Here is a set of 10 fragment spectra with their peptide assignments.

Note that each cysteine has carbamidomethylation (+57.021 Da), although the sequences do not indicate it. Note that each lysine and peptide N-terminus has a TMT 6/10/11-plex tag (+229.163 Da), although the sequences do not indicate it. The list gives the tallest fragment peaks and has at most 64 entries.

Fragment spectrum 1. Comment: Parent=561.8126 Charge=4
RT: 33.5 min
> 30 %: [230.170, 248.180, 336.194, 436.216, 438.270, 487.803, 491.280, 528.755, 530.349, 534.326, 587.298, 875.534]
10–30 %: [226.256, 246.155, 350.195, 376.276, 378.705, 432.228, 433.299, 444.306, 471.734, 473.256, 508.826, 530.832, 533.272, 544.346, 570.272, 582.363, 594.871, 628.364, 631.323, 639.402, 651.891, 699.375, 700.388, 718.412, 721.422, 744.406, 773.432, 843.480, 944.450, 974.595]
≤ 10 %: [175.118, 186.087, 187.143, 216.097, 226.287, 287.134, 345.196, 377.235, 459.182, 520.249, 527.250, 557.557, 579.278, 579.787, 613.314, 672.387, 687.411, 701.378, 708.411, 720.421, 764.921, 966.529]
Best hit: DQNIEDHFEKPGK - near certain, 99%
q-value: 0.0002
Fragment assignments: 230.170 [tag ion], 345.196 [b1], 376.276 [y1], 433.299 [y2], 444.306 [y4++], 473.256 [b2], 508.826 [y5++], 530.349 [y3], 557.557 [prec-NH3++++], 570.272 [b3-NH3], 582.363 [y6++], 587.298 [b3], 672.387 [a4], 700.388 [b4], 708.411 [y8++], 944.450 [b6]

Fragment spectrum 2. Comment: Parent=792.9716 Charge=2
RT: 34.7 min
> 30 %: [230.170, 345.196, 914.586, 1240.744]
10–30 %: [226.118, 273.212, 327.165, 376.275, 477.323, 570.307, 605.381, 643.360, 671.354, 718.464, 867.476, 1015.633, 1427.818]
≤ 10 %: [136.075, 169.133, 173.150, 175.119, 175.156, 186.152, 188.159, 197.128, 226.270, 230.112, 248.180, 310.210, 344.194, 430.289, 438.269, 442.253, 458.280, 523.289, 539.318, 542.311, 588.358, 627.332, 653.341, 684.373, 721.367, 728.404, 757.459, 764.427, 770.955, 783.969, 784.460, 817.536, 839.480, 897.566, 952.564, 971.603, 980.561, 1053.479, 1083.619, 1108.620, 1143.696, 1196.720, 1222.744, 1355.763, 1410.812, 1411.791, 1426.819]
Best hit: DPQTPVLQTK - near certain, 99%
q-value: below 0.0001
Fragment assignments: 169.133 [PV-CO internal], 197.128 [PV internal], 226.118 [PQ internal], 230.112 [QT internal], 230.170 [tag ion], 310.210 [PVL internal], 327.165 [PQT internal], 345.196 [b1], 376.275 [y1], 438.269 [PVLQ internal], 442.253 [b2], 477.323 [y2], 523.289 [PQTPV internal], 539.318 [PVLQT internal], 542.311 [a3], 570.307 [b3], 588.358 [y3-NH3], 605.381 [y3], 643.360 [a4], 653.341 [b4-H2O], 671.354 [b4], 718.464 [y4], 783.969 [prec-H2O++], 784.460 [prec-NH3++], 817.536 [y5], 839.480 [a6], 867.476 [b6], 897.566 [y6-NH3], 914.586 [y6], 952.564 [a7], 980.561 [b7], 1015.633 [y7], 1108.620 [b8], 1143.696 [y8], 1222.744 [y9-H2O], 1240.744 [y9]

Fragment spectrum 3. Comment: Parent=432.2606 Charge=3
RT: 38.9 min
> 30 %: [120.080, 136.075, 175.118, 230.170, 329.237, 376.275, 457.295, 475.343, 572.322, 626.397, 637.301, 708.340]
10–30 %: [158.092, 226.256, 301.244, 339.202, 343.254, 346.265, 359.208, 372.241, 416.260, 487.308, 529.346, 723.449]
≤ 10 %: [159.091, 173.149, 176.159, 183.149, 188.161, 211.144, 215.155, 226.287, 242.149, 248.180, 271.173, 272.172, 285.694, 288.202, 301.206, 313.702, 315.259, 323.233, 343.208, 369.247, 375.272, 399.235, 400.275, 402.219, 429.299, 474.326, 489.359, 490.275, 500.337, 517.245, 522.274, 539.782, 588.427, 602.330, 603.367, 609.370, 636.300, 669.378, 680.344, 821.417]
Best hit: VQDPPLQLR - near certain, 99%
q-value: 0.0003
Fragment assignments: 158.092 [y1-NH3], 175.118 [y1], 230.170 [tag ion], 271.173 [y2-NH3], 288.202 [y2], 301.244 [a1], 313.702 [y5++], 329.237 [b1], 339.202 [PLQ internal], 399.235 [y3-NH3], 416.260 [y3], 429.299 [a2], 457.295 [b2], 529.346 [y4], 572.322 [b3], 609.370 [y5-NH3], 626.397 [y5], 669.378 [b4], 723.449 [y6]

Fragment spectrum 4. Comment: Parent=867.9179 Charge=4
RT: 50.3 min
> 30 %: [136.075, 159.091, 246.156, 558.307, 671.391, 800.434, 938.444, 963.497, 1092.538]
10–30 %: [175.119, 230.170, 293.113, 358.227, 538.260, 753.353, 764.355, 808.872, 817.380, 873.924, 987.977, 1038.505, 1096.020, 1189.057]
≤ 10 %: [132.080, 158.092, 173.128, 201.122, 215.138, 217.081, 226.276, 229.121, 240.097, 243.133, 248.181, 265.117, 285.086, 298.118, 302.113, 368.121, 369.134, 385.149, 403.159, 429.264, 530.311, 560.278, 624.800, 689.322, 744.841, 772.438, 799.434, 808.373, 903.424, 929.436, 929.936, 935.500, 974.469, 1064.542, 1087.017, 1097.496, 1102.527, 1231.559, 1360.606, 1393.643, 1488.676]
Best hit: QAELEYEWDTVELQQEEQARPEYEAR - near certain, 99%
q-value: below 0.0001
Fragment assignments: 136.075 [Y immonium], 158.092 [y1-NH3], 159.091 [W immonium], 173.128 [TV-CO internal], 175.119 [y1], 201.122 [TV internal], 215.138 [EL-CO internal], 217.081 [DT internal], 230.170 [tag ion], 243.133 [EL internal], 246.156 [y2], 265.117 [EY-CO internal], 293.113 [EY internal], 302.113 [WD internal], 358.227 [b1], 385.149 [WDT-H2O internal], 403.159 [WDT internal], 429.264 [b2], 530.311 [a3], 538.260 [y4], 558.307 [b3], 560.278 [y9++], 624.800 [y10++], 671.391 [b4], 689.322 [y11++], 744.841 [y12-NH3++], 753.353 [y12++], 764.355 [y6], 772.438 [a5], 800.434 [b5], 808.373 [y13-H2O++], 808.872 [y13-NH3++], 817.380 [y13++], 873.924 [y14++], 903.424 [y7-NH3], 929.436 [y15-H2O++], 929.936 [y15-NH3++], 935.500 [a6], 938.444 [y15++], 963.497 [b6], 974.469 [y8-NH3], 987.977 [y16++], 1038.505 [y17++], 1064.542 [a7], 1087.017 [y18-H2O++], 1092.538 [b7], 1096.020 [y18++], 1102.527 [y9-NH3], 1189.057 [y19++], 1231.559 [y10-NH3], 1360.606 [y11-NH3], 1393.643 [b9], 1488.676 [y12-NH3]

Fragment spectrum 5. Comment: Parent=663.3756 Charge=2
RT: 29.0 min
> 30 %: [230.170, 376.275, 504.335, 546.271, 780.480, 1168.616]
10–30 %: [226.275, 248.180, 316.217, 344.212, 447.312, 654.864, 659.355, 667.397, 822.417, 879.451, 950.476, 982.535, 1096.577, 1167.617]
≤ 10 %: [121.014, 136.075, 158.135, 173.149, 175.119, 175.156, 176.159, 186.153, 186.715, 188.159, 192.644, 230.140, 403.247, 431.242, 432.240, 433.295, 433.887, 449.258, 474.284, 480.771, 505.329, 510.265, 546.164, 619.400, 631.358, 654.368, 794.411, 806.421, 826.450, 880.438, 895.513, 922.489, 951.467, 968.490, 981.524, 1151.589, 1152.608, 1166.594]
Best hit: NSDLYGAK - near certain, 99%
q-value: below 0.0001
Fragment assignments: 136.075 [Y immonium], 230.170 [tag ion], 316.217 [a1], 344.212 [b1], 376.275 [y1], 403.247 [a2], 431.242 [b2], 447.312 [y2], 504.335 [y3], 546.271 [b3], 631.358 [a4], 654.368 [prec-H2O++], 654.864 [prec-NH3++], 659.355 [b4], 667.397 [y4], 780.480 [y5], 822.417 [b5], 895.513 [y6], 950.476 [b7], 982.535 [y7]

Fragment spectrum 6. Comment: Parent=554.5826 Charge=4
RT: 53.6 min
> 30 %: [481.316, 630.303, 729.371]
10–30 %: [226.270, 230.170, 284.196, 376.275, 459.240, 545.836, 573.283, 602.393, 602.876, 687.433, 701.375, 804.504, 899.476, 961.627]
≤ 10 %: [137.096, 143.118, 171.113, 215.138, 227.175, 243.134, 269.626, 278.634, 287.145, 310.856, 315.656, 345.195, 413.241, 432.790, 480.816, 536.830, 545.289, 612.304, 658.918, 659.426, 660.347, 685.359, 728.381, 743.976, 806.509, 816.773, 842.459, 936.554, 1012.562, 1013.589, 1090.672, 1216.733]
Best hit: DNNGVIGLLEPMKK - near certain, 99%
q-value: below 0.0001
Fragment assignments: 143.118 [IG-CO internal], 171.113 [IG internal], 215.138 [LE-CO internal], 227.175 [LL internal], 230.170 [tag ion], 243.134 [LE internal], 284.196 [IGL internal], 345.195 [b1], 376.275 [y1], 413.241 [GLLE internal], 432.790 [y3++], 459.240 [b2], 481.316 [y4++], 536.830 [y5-H2O++], 545.289 [a3], 545.836 [y5++], 573.283 [b3], 630.303 [b4], 658.918 [y7++], 659.426 [y7++ 13C], 687.433 [y8++], 701.375 [a5], 729.371 [b5], 743.976 [y9++], 842.459 [b6], 899.476 [b7], 961.627 [y4], 1012.562 [b8], 1090.672 [y5]

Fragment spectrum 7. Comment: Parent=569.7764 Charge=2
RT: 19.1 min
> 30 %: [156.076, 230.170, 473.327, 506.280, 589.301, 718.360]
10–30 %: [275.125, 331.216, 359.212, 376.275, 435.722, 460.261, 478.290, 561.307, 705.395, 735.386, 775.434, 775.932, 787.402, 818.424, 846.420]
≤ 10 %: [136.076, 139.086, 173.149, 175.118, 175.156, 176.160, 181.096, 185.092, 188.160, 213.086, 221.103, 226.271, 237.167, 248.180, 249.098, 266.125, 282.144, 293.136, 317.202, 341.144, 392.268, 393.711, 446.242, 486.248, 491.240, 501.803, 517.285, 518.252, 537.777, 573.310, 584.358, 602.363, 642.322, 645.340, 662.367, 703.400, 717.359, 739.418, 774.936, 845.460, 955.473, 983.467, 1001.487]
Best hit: EFPDQHH - near certain, 98%
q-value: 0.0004
Fragment assignments: 156.076 [y1], 230.170 [tag ion], 275.125 [y2-H2O], 293.136 [y2], 331.216 [a1], 341.144 [PDQ internal], 359.212 [b1], 478.290 [a2], 506.280 [b2], 718.360 [b4], 818.424 [a5], 846.420 [b5]

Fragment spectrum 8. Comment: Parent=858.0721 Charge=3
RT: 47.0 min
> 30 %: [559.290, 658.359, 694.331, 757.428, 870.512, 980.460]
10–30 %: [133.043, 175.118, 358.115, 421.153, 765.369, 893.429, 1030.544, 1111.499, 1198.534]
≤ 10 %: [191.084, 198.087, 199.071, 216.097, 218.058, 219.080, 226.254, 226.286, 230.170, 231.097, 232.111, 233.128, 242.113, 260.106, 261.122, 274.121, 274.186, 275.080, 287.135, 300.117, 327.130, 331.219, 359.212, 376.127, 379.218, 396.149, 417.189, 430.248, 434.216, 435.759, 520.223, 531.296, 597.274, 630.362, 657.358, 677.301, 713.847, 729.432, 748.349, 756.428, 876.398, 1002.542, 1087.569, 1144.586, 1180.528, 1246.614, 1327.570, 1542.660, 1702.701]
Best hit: EAEVVLCGGTESMSQAPYCVR - near certain, 99%
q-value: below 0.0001
Fragment assignments: 133.043 [C(cam) immonium], 175.118 [y1], 191.084 [SM-CO internal], 198.087 [SQ-H2O internal], 216.097 [SQ internal], 218.058 [CG internal], 219.080 [SM internal], 230.170 [tag ion], 231.097 [TE internal], 232.111 [CV-CO internal], 233.128 [PY-CO internal], 260.106 [CV internal], 261.122 [PY internal], 274.121 [LC internal], 274.186 [y2], 275.080 [CGG internal], 287.135 [SQA internal], 331.219 [a1], 359.212 [b1], 376.127 [CGGT internal], 417.189 [y3-NH3], 421.153 [PYC internal], 430.248 [b2], 434.216 [y3], 520.223 [PYCV internal], 531.296 [a3], 559.290 [b3], 597.274 [y4], 630.362 [a4], 658.359 [b4], 677.301 [y5-NH3], 694.331 [y5], 729.432 [a5], 748.349 [y6-NH3], 757.428 [b5], 765.369 [y6], 870.512 [b6], 876.398 [y7-NH3], 893.429 [y7], 980.460 [y8], 1002.542 [a7], 1030.544 [b7], 1087.569 [b8], 1111.499 [y9], 1144.586 [b9], 1180.528 [y10-H2O], 1198.534 [y10], 1327.570 [y11], 1542.660 [y14], 1702.701 [y15]

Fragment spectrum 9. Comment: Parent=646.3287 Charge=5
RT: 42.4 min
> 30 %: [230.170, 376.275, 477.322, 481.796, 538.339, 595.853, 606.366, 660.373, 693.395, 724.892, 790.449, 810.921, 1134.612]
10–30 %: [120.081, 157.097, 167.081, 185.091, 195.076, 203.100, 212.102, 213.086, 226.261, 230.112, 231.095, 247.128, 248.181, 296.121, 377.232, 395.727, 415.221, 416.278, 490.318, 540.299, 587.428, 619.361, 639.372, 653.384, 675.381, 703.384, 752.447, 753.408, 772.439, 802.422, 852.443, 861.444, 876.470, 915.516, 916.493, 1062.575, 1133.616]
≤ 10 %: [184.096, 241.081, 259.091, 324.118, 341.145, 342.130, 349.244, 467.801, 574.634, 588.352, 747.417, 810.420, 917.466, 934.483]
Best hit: KPFMLDEEGDTQTEETQPSETK - near certain, 99%
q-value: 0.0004
Fragment assignments: 120.081 [F immonium], 157.097 [PS-CO internal], 167.081 [PS-H2O internal], 185.091 [PS internal], 203.100 [TE-CO internal], 212.102 [TQ-H2O internal], 213.086 [TE-H2O internal], 230.112 [TQ internal], 230.170 [tag ion], 231.095 [TE internal], 241.081 [EE-H2O internal], 259.091 [EE internal], 376.275 [y1], 395.727 [y5++], 416.278 [b3++], 477.322 [y2], 481.796 [b4++], 538.339 [b5++], 587.428 [b1], 588.352 [y3-H2O], 595.853 [b6++], 606.366 [y3], 660.373 [b7++], 675.381 [y4-H2O], 693.395 [y4], 724.892 [b8++], 753.408 [b9++], 772.439 [y5-H2O], 790.449 [y5], 810.921 [b10++], 852.443 [b11-H2O++], 861.444 [b11++]

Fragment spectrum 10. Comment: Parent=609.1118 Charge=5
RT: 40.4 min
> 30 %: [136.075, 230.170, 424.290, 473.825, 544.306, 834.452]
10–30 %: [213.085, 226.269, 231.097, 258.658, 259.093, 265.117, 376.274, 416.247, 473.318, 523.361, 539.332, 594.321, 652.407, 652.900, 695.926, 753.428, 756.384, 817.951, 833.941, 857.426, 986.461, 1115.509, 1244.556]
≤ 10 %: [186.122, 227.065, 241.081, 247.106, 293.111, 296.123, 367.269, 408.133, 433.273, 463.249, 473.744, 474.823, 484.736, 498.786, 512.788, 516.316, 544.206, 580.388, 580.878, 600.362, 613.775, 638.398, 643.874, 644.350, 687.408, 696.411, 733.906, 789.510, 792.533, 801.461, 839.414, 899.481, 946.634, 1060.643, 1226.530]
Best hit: WQPDTEEEYEDSSGNVVNKK - near certain, 99%
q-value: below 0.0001
Fragment assignments: 136.075 [Y immonium], 213.085 [PD internal], 230.170 [tag ion], 231.097 [TE internal], 241.081 [EE-H2O internal], 259.093 [EE internal], 265.117 [EY-CO internal], 293.111 [EY internal], 367.269 [y2++], 376.274 [y1], 416.247 [b1], 424.290 [y3++], 473.825 [y4++], 516.316 [a2], 523.361 [y5++], 544.306 [b2], 580.388 [y6++], 652.407 [y8++], 687.408 [y9-NH3++], 695.926 [y9++], 753.428 [y10++], 756.384 [b4], 817.951 [y11++], 839.414 [b5-H2O], 857.426 [b5], 899.481 [y12++], 946.634 [y4], 986.461 [b6], 1115.509 [b7], 1226.530 [b8-H2O], 1244.556 [b8]

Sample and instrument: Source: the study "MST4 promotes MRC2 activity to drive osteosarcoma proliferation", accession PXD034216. The specimen is from Homo sapiens. Protein digestion was performed with trypsin. Fragmentation: HCD; instrument: Orbitrap Fusion.